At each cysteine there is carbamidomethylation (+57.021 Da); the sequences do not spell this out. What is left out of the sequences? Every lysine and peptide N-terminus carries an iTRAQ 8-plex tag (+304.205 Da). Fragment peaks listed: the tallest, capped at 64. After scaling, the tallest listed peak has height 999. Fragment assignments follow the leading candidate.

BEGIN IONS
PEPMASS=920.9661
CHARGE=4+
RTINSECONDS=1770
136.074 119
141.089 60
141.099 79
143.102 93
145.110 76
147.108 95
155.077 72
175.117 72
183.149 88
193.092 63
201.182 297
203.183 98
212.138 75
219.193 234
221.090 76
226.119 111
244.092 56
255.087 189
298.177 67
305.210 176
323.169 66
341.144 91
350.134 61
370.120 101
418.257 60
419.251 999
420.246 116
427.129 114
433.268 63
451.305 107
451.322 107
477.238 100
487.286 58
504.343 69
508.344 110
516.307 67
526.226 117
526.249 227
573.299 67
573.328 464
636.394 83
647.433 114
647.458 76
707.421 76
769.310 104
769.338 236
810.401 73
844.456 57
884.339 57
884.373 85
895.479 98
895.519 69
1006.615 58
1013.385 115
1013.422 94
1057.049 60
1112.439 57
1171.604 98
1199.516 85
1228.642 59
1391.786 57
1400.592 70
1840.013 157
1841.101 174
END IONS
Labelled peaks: y1 175.117; y4 526.249; y6 769.338; y7 884.373; y8 1013.385; y10 1199.516; y16 2+ 1057.049; b1 419.251; b2 516.307; b3 573.328; b6 895.479; b8 1171.604; b9 1228.642; int. PGA 226.119; int. GAD 244.092; int. PIS 298.177; int. PPQ 323.169; int. EGPG 341.144; Imm-Y 136.074; cleaved tag 305.210
Ranked matches:
1. NPGPPQFEGPGADAKPISLSVEDQDYMGR, probability 90%
Matched intensity: 44%
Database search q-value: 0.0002
Protein match: Pyrophosphate--fructose 6-phosphate 1-phosphotransferase subunit alpha (PFP-ALPHA, A0A445B0R4)
Position in protein: 600-628
Protein's organism: Arachis hypogaea

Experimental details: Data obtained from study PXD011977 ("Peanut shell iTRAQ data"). The sample derives from Arachis hypogaea. Recorded for this sample: run type: fraction series; material: shell; extract: high-pH reversed-phase peptide fraction; itraq channels: mixed treatment conditions. Digested with trypsin. Instrument | TripleTOF 5600.